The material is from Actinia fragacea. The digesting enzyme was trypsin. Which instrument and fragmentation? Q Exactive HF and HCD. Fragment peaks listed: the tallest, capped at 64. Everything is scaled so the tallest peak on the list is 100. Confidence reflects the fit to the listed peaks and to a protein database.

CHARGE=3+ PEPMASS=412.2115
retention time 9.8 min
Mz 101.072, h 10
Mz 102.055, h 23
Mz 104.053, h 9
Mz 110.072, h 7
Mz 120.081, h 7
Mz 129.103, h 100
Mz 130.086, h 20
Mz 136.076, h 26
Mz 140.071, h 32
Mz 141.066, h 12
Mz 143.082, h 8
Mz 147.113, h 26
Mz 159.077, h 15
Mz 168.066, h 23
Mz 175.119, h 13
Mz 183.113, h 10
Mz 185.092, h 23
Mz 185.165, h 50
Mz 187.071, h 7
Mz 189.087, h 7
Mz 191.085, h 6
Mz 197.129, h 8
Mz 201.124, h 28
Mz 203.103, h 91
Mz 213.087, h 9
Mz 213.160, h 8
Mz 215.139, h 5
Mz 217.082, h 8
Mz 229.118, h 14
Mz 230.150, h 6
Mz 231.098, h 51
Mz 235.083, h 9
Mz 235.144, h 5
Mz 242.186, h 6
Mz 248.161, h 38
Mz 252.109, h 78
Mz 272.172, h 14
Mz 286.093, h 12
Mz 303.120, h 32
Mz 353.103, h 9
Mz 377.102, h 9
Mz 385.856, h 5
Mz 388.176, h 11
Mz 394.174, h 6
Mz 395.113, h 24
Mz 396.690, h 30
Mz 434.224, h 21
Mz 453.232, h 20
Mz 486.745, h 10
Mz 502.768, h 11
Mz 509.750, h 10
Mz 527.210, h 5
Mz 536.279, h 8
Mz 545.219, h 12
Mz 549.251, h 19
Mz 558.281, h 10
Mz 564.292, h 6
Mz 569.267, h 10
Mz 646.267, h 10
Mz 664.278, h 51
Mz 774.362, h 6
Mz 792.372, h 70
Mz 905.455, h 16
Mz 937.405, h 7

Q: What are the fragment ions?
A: 147.113 y(1) +K; 248.161 y(2) +T; 434.224 y(4) +GE; 549.251 y(5) +D; 664.278 y(6) +D; 792.372 y(7) +K; 396.690 y(7)^2; 905.455 y(8) +I; 453.232 y(8)^2; 502.768 y(9)^2 +V; 231.098 b(2) +TE; 129.103 y(1)-H2O; 130.086 y(1)-NH3; 230.150 y(2)-H2O; 646.267 y(6)-H2O; 774.362 y(7)-H2O; 388.176 y(7)-NH3^2; 558.281 y(10)-H2O^2; 213.087 b(2)-H2O; 203.103 a(2); 159.077 int GE-CO; 185.165 int VI-CO; 187.071 int GE; 201.124 int EV-CO; 213.160 int VI; 229.118 int EV; 242.186 int IK; 102.055 imm E

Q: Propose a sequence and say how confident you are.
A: TEVIKDDGETK (prob. 99%)